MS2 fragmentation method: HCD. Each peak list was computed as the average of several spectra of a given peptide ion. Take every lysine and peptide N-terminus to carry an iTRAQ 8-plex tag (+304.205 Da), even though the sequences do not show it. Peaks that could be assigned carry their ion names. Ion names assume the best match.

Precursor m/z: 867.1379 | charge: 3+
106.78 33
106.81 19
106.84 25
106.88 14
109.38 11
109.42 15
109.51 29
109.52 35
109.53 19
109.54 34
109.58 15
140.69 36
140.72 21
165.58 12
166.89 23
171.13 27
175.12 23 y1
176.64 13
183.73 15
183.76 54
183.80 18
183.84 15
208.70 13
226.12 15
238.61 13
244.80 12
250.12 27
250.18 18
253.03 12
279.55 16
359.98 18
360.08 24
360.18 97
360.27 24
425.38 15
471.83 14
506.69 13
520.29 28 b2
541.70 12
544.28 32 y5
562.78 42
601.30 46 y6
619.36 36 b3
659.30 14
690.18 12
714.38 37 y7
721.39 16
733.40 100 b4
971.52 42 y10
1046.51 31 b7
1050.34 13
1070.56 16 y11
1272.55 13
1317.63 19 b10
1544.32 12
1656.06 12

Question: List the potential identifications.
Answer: TNVNPSEVGDIVVGTVLGPGSQR (0.99)